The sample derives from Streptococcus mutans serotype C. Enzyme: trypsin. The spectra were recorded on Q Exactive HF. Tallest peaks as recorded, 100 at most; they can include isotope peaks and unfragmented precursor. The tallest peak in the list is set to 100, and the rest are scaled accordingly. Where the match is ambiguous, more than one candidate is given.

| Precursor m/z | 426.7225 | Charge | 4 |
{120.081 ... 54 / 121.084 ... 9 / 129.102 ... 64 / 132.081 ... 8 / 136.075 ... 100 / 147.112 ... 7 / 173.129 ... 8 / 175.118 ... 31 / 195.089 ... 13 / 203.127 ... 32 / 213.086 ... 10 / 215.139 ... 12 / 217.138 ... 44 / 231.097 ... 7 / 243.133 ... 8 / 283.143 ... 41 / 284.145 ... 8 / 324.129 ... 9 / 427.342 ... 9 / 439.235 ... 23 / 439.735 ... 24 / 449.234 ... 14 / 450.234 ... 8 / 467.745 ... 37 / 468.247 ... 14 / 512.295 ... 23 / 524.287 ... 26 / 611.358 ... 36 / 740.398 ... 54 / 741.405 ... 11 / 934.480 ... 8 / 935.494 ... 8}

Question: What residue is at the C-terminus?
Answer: R, arginine.

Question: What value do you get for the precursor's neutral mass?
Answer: First m/z − 1.00728, then × 4: 1702.861 Da.

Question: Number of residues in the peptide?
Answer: Length: 15 residues.

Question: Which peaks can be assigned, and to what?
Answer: y1 +R at 175.12 | y4 +SHI at 512.30 | y5 +V at 611.36 | y6 +E at 740.40 | y7++ +H at 439.24 | y8 +G at 934.48 | y8++ at 467.75 | y9++ +I at 524.29 | a2 at 231.10 | GHE internal at 324.13 | y7++ isotope at 439.74 | y8++ isotope at 468.25 | y6 isotope at 741.41

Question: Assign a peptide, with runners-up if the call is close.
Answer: EELEGVIGHEVSHIR
ID confidence: firm, 99%

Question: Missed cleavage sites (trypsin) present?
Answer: There are none.

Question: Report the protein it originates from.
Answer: Protease HtpX homolog (htpX, Q93D93), residues 135 to 149.

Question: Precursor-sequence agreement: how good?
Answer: The mass error is -1.7 ppm, as the calculated m/z is 426.7232.